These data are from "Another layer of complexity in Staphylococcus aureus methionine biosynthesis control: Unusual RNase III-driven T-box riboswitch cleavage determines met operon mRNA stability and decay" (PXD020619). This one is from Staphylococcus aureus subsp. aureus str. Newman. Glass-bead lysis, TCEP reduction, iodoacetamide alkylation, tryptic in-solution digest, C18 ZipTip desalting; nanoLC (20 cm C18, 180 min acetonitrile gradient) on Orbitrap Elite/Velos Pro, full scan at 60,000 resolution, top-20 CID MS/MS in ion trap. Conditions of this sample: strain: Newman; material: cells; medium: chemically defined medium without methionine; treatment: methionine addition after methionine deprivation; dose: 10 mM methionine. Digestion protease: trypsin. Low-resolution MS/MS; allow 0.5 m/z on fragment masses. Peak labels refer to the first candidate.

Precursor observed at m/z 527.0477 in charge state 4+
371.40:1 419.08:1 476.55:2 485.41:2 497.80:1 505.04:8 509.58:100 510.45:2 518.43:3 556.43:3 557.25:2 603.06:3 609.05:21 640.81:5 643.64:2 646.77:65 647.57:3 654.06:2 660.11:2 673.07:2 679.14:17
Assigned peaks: 556.43 y10++, 609.05 y17+++, 646.77 y18+++, 679.14 b7 or y19+++
Sequence: APIGRPSPMSPWGKPTLGKK
Match confidence: 90%
Formula: C96H157N27O24S
Error: +0.1 ppm
Bond coverage: 3 of 19
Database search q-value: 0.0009
Protein match: Large ribosomal subunit protein uL2 (rplB, A6QJ89)
Precursor neutral mass: 2104.162 Da
Order not fixed by the main ion series: A1-P2, G4-S10, P11-K20